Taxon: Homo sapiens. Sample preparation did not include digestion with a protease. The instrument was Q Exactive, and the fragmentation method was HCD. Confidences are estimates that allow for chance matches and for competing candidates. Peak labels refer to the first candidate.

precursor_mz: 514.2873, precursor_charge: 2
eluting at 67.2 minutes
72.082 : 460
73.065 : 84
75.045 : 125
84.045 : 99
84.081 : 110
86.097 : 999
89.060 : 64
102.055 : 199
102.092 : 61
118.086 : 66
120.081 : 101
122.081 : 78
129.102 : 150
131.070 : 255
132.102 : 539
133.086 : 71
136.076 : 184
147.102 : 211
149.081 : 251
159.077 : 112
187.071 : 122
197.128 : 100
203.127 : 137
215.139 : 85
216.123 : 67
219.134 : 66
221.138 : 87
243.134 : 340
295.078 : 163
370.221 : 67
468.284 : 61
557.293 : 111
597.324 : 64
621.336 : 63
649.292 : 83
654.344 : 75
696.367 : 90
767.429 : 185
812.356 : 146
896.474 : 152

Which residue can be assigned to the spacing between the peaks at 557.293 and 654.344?
Observed difference: 97.051. Matching residue: proline (P). Residue mass: 97.053.

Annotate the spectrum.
{"132.102": "y1 +I", "187.071": "b2 +GE", "557.293": "b5 +IKE", "654.344": "b6 +P", "767.429": "b7 +L", "896.474": "b8 +E", "243.134": "y2-H2O", "159.077": "a2", "468.284": "IKEP internal", "84.045": "Imm-E-H2O", "84.081": "Imm-K-NH3", "86.097": "Imm-L/I", "102.055": "Imm-E"}

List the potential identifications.
GEIKEPLEI, 0.99